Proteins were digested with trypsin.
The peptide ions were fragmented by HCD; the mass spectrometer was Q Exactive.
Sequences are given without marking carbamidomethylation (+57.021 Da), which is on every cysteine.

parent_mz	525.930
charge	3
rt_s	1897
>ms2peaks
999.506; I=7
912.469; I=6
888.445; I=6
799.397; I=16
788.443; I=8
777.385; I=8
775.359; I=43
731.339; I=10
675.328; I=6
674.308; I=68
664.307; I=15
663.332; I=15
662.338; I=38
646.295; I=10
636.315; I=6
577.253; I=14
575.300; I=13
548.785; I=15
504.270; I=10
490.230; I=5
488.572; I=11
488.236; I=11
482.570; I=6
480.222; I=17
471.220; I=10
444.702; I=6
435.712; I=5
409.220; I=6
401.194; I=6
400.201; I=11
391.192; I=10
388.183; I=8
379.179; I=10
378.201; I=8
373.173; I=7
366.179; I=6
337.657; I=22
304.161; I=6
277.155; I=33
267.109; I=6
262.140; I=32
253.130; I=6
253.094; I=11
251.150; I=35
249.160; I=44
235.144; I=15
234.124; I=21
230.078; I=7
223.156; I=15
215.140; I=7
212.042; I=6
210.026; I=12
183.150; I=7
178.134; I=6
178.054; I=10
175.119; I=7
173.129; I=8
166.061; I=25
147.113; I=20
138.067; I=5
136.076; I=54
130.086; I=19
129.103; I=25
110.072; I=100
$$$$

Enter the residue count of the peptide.
Residues: 14.

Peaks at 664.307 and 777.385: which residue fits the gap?
Delta = 113.078; match: leucine or isoleucine (L/I) (residue mass 113.084).

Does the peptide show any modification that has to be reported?
No reportable modification.

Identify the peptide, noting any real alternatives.
LHDNPSLHSALEDK
Match confidence: 99%
Next best: nothing close

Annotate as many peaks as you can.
{"110.072": "H immonium", "662.338": "y6", "251.150": "b2", "262.140": "y2", "129.103": "y1-H2O", "147.113": "y1", "130.086": "y1-NH3", "480.222": "b4", "799.397": "y7", "663.332": "y12 2+", "664.307": "b6", "223.156": "a2", "548.785": "y10 2+", "575.300": "y5", "488.572": "y13 3+ M+1", "400.201": "y7 2+", "253.094": "internal HD", "488.236": "y13 3+", "504.270": "y4", "646.295": "b6-H2O", "391.192": "y7-H2O 2+", "777.385": "b7", "373.173": "y3-H2O", "230.078": "internal DN", "999.506": "y9", "366.179": "b3", "912.469": "y8", "409.220": "internal LHSA"}
Probably co-isolated: YLTPSGEER/2 at m/z 526.26, with y1 175.119, b2 277.155, y2 304.161, b3 378.201, y6 674.308, y7 775.359, y8 888.445